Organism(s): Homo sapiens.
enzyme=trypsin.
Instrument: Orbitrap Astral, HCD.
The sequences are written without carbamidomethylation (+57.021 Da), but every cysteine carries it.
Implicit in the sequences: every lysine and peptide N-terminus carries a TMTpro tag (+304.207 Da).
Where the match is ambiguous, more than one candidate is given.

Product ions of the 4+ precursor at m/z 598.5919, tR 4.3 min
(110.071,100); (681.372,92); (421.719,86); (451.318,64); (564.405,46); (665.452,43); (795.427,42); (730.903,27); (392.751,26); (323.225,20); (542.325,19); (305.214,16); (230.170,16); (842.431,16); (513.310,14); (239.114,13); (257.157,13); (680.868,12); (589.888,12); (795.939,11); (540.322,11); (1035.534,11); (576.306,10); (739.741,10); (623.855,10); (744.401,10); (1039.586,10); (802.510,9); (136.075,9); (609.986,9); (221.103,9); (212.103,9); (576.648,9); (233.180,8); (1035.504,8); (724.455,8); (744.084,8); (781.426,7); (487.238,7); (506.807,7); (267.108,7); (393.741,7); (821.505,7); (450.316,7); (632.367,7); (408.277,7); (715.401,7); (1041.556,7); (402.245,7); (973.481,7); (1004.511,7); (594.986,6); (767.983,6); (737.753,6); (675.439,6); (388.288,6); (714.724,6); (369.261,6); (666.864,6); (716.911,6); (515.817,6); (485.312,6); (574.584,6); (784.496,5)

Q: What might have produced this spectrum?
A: KMTNYDVEHTIK [99%]

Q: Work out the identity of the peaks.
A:
  451.318 y(1)
  564.405 y(2)
  665.452 y(3)
  802.510 y(4)
  515.817 y(6)^2
  369.261 b(1)^2
  485.312 b(3)^2
  542.325 b(4)^2
  623.855 b(5)^2
  681.372 b(6)^2
  730.903 b(7)^2
  795.427 b(8)^2
  576.306 b(9)^3
  609.986 b(10)^3
  784.496 y(4)-H2O
  392.751 y(4)-H2O^2
  506.807 y(6)-H2O^2
  221.103 int. HT-H2O
  239.114 int. HT
  267.108 int. EH
  110.071 imm(H)
  136.075 imm(Y)
  305.214 whole tag

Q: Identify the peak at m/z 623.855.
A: m/z 623.855 = b(5)^2; the first 5 residues (KMTNY), charge 2+.

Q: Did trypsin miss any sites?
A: 1: after K1.